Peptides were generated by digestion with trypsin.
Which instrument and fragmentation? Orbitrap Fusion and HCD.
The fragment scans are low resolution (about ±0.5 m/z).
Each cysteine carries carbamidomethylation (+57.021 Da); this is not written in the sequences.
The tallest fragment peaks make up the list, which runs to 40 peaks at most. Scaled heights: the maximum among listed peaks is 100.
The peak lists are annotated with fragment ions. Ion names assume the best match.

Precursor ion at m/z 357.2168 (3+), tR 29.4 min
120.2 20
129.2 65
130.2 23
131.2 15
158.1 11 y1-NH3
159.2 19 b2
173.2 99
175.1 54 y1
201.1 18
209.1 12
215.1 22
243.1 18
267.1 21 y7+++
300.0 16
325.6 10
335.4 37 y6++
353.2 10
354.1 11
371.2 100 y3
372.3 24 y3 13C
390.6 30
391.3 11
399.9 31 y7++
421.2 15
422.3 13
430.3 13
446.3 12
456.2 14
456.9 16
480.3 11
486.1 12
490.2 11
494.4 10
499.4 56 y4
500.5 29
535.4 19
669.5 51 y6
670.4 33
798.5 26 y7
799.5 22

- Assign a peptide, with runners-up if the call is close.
  ASLEGLKPVR (0.99)

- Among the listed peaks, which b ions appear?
  b2.

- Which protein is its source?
  Ribosomal protein L11 methyltransferase (prmA, A0AAX3WGF6), residues 95 to 104.

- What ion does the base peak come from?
  The peak at m/z 371.2 comes from y3, that is, the last 3 residues (PVR), charge 1+.

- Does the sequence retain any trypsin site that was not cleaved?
  No site was missed.